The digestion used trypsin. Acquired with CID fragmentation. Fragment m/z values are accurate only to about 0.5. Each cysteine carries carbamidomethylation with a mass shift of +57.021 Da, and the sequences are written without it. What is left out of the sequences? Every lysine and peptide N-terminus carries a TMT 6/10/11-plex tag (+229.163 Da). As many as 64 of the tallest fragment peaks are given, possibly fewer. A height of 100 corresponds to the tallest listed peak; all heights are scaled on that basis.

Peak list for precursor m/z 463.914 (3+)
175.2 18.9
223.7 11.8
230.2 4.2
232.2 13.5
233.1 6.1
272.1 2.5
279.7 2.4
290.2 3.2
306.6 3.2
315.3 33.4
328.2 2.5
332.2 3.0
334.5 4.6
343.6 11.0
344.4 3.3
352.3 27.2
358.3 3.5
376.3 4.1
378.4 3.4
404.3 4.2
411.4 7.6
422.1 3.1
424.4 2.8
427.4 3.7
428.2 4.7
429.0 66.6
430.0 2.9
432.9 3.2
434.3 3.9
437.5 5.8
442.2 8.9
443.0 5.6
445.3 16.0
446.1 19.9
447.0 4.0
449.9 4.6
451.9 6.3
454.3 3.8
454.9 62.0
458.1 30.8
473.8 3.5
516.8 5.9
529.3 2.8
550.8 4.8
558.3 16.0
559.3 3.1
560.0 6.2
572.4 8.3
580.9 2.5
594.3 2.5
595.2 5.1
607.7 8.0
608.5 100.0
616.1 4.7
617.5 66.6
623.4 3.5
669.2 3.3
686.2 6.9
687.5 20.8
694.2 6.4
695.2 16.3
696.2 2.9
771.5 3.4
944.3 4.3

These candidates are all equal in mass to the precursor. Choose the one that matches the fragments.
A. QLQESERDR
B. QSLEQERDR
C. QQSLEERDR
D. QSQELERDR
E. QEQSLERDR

Answer: B
Matched b and y ion counts: 10 for A, 13 for B, 11 for C, 11 for D and 11 for E.

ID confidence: 99%
Marked peaks: [(175.2, "y1"), (223.7, "y3^2+"), (290.2, "y2"), (352.3, "y5^2+"), (358.3, "b1"), (445.3, "b2"), (446.1, "y3"), (447.0, "y3 isotope"), (458.1, "p-H2O^3+"), (516.8, "y8^2+"), (558.3, "b3"), (559.3, "b3 isotope"), (608.5, "b8^2+"), (687.5, "b4")]